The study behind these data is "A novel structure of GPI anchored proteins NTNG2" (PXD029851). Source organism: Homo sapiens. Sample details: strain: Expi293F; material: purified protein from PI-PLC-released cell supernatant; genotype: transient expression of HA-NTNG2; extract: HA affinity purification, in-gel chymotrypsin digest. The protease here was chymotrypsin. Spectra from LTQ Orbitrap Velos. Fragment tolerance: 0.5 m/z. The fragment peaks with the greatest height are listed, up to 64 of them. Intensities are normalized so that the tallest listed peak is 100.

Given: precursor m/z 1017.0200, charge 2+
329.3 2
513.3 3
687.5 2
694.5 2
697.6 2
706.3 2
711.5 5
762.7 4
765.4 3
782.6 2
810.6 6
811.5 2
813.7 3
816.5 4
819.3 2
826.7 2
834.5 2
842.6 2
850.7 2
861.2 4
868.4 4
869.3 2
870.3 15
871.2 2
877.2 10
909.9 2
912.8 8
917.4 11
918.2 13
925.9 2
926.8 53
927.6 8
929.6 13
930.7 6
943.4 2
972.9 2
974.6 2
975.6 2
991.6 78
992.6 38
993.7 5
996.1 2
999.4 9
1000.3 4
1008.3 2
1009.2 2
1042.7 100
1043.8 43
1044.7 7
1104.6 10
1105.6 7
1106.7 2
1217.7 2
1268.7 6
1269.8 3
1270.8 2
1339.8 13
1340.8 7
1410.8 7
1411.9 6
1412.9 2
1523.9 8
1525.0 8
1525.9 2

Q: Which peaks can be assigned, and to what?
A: b6 = 687.5 | y6 = 694.5 | y7 = 765.4 | b7 = 816.5 | b16++ = 877.2 | y16++ or b17-H2O++ = 917.4 | b17++ = 926.8 | b8 = 929.6 | b8 iso1 = 930.7 | y9 = 991.6 | y9 iso1 = 992.6 | parent-H2O++ = 1008.3 | b9 = 1042.7 | b9 iso1 = 1043.8 | y10 = 1104.6 | y10 iso1 = 1105.6 | y11 = 1217.7 | b11 = 1268.7 | b11 iso1 = 1269.8 | b12 = 1339.8 | b12 iso1 = 1340.8 | b13 = 1410.8 | b13 iso1 = 1411.9 | b14 = 1523.9 | b14 iso1 = 1525.0

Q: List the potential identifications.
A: TVGRIC[Carbamidomethyl]ELLPEAAINDVY (confidence 99%)

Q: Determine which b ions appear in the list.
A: b6, b7, b8, b9, b11, b12, b13, b14, b16 and b17.

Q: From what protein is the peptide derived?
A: Importin subunit beta-1 (KPNB1, Q14974), residues 431 to 448.